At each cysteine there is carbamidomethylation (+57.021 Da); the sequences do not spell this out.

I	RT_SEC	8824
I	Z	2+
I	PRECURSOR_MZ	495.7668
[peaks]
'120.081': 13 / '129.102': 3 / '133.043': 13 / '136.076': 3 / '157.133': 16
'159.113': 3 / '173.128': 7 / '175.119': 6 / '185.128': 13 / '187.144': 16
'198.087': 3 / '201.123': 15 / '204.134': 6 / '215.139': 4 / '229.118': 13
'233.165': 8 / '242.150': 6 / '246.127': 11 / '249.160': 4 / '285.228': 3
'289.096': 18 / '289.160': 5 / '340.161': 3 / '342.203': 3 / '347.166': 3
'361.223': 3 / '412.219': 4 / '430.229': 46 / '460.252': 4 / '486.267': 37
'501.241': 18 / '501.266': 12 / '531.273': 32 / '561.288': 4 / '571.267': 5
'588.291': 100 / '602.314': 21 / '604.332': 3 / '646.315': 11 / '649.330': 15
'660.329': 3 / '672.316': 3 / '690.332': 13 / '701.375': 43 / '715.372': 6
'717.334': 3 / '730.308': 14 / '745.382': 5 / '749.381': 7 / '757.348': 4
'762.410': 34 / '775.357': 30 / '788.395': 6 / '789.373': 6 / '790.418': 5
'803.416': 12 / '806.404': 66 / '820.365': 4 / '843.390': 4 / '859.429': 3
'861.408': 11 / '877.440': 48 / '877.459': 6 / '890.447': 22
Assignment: IAGFTAPEGK, probability 0.99
Chemical formula: C45H71N11O14
Precursor mass error: +0.9 ppm
Stretches of unproven order: P7-E8, G9-K10
Peak annotations: 806.404 = y8; 877.440 = y9; 430.229 = y4; 602.314 = y6; 157.133 = a2; 120.081 = imm F; 185.128 = b2; 501.266 = y5; 749.381 = y7; 789.373 = y8-NH3; 242.150 = b3; 788.395 = y8-H2O; 204.134 = y2; 412.219 = y4-H2O; 129.102 = y1-H2O; 859.429 = y9-H2O

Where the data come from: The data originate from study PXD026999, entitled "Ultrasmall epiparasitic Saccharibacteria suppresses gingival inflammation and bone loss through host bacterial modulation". Species of origin: Schaalia odontolytica. Recorded for this sample: material: cell wall; medium: brain heart infusion (BHI) broth; time: 24 h growth; extract: mutanolysin-released cell wall proteins. The digesting enzyme was trypsin. The instrument in this experiment was Orbitrap Fusion.